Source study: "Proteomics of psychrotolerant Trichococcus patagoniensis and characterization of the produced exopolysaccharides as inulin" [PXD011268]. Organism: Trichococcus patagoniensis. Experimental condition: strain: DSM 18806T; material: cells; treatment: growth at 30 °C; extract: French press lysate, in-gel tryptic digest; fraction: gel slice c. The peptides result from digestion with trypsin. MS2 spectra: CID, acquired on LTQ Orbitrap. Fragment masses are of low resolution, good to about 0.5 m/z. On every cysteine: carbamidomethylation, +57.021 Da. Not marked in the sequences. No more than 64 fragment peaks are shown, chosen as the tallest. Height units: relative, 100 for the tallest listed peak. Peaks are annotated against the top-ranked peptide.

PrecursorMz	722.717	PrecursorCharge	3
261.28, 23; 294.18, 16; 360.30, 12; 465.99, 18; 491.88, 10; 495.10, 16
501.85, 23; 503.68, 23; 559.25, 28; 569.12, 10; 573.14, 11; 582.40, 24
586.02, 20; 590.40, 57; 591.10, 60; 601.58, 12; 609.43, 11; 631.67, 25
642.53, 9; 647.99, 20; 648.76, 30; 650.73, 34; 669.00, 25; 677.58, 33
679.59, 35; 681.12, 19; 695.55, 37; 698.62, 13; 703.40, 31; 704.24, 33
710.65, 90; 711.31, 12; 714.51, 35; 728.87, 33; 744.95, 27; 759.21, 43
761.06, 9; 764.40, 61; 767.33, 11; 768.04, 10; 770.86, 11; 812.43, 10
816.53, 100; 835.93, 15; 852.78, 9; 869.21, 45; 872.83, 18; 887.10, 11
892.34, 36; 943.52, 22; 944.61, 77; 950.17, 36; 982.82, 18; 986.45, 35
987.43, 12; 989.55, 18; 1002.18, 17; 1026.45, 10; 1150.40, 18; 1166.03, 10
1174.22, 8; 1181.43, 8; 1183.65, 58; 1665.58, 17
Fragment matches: y2 +M(ox)K (294.18) | y7 (812.43) | y8 +G (869.21) | y9(2+) +I (491.88) | y11(2+) +PT (591.10) | y15(2+) (768.04) | b2 +IF (261.28) | b10 (986.45) | b14(2+) (677.58) | b7-H2O (711.31) | b14-H2O(2+) (669.00) | b18-H2O(2+) (892.34) | b16(2+) or b8 (816.53) | b10 M+1 (987.43)
Possible sequences: {"IFSGVQPSGIPTIGNYIGAM(ox)K": "90%"}
PTMs: oxidation on M20
Matched intensity: 26%
Bond coverage: 7 of 20
Measured neutral mass: 2165.129 Da